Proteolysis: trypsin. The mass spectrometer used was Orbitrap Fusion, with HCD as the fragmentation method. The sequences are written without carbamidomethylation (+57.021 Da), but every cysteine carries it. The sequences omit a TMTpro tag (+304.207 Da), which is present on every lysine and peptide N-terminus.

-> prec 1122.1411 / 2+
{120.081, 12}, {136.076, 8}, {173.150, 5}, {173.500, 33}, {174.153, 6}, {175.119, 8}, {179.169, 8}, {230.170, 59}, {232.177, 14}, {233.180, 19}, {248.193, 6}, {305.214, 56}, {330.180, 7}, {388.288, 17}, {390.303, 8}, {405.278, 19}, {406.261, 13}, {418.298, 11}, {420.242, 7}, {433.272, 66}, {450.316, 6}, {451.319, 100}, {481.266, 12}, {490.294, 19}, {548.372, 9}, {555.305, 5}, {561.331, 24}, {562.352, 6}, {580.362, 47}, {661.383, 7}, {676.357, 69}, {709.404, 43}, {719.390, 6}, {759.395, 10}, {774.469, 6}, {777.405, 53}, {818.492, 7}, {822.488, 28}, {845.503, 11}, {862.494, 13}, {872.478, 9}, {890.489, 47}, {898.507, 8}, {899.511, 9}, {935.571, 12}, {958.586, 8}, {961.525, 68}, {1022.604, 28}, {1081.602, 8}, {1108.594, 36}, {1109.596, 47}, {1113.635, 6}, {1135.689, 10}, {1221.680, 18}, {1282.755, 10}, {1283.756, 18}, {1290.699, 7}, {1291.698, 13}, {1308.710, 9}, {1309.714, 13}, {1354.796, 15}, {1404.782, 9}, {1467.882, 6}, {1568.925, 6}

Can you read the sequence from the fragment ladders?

Precursor neutral mass is 2242.268 Da (m/z 1122.1411, charge state 2+).

From the C-terminus, the y series, with water plus one proton (19.018) as its origin:
y1 451.319: +432.301 = K(+304.21)
y2 580.362: +129.043 = E
y3 709.404: +129.042 = E
y4 822.488: +113.084 = L/I
y5 935.571: +113.083 = L/I
y6 1022.604: +87.033 = S
y7 1135.689: +113.085 = L/I
y8 1282.755: +147.066 = F
Beyond the last y ion, up to the whole peptide (MH+): 960.52 = a gap (residues unknown)

The b series goes from the N-terminus, and its starting value is a proton (1.007):
b1 433.272: +432.265 = Q with the terminal +304.21
b2 490.294: +57.022 = G
b3 561.331: +71.037 = A
b4 676.357: +115.026 = D
b5 777.405: +101.048 = T
b6 890.489: +113.084 = L/I
b7 961.525: +71.036 = A
b8 1108.594: +147.069 = F
b9 1221.680: +113.086 = L/I
b10 1308.710: +87.030 = S

The spectrum is assigned to QGADTLAFISLLEEK, calculated mass 2242.271 Da. Caveat: nothing in these steps tells L from I.

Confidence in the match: secure, 99%
Fragment matches: 120.081 [imm. F] | 305.214 [whole tag] | 405.278 [a1+] | 433.272 [b1+] | 451.319 [y1+] | 490.294 [b2+] | 561.331 [b3+] | 562.352 [y2-H2O+] | 580.362 [y2+] | 676.357 [b4+] | 709.404 [y3+] | 759.395 [b5-H2O+] | 777.405 [b5+] | 822.488 [y4+] | 862.494 [a6+] | 872.478 [b6-H2O+] | 890.489 [b6+] | 935.571 [y5+] | 961.525 [b7+] | 1022.604 [y6+] | 1108.594 [b8+] | 1109.596 [b8+ M+1] | 1113.635 [precursor-NH3++] | 1135.689 [y7+] | 1221.680 [b9+] | 1282.755 [y8+] | 1290.699 [b10-H2O+] | 1308.710 [b10+] | 1309.714 [b10+ M+1]